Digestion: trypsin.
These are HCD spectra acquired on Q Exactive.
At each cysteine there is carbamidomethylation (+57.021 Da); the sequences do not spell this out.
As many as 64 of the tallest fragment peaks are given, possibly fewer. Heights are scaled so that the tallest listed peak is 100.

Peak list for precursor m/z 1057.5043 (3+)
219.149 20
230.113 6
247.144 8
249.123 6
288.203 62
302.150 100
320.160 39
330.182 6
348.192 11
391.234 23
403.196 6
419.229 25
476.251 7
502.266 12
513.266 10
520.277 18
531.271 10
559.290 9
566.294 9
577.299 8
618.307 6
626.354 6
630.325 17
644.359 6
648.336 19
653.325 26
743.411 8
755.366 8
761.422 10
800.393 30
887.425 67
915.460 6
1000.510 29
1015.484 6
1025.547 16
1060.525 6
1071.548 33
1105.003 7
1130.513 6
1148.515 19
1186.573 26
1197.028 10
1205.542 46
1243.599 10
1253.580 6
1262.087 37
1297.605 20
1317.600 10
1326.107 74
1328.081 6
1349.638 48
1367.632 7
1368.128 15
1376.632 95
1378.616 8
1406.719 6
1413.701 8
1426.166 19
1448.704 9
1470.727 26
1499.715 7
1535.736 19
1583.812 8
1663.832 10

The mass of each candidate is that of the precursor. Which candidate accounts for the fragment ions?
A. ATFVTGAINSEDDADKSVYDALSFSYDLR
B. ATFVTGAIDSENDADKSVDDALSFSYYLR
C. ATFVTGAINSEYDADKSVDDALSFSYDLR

A
How many b and y ions match? 27 for A, 18 for B and 23 for C.

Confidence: 0.99
Ion assignments: 302.15: b3-H2O; 1376.63: y25++; 1326.11: y24++; 887.43: y7; 288.20: y2; 1349.64: y11; 1205.54: y21++; 320.16: b3; 1262.09: y22++; 1071.55: y9; 800.39: y6; 1000.51: y8; 1186.57: y10; 653.33: y5; 419.23: b4; 391.23: a4; 1297.61: y23++; 219.15: int. FV-CO; 1426.17: y26++; 648.34: b7; 1148.52: y20++; 1535.74: y13; 520.28: b5; 630.33: b7-H2O; 1368.13: y25-NH3++; 502.27: b5-H2O; 348.19: int. TFV; 1317.60: y24-NH3++; 1197.03: y21-NH3++; 761.42: b8; 1663.83: y14; 1448.70: y12; 566.29: y4; 559.29: b6-H2O; 247.14: int. FV; 743.41: b8-H2O; 577.30: b6; 1499.72: y27++; 1367.63: y25-H2O++; 1105.00: y19++; 249.12: int. TF; 230.11: int. TGA; 330.18: int. TFV-H2O